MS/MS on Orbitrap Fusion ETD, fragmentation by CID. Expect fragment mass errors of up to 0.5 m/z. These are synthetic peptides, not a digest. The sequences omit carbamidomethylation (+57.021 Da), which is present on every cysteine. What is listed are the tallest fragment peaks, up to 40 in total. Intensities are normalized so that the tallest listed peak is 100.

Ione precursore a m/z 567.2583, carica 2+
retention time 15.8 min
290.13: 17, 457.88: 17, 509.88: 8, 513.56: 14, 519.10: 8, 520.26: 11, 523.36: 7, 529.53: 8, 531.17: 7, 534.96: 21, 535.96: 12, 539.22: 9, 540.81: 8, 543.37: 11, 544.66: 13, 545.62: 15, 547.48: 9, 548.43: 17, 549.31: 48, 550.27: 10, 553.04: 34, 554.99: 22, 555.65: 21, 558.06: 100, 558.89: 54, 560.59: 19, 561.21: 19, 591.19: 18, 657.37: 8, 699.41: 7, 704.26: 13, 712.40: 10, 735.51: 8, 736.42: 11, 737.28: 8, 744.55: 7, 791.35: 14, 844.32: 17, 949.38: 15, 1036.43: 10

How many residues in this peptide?
11 residues in total.

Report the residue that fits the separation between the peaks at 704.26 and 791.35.
The interval measures 87.09 and matches serine (S), residue mass 87.03.

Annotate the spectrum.
mz,ion
290.13,y_2
520.26,y_4
591.19,y_5
704.26,y_6
791.35,y_7
949.38,y_9
1036.43,y_10
519.10,y_10++
543.37,b_6
844.32,b_9
509.88,y_10-H2O++
558.06,parent-H2O++

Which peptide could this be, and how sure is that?
PSGTSLADDDR (firm, 99%)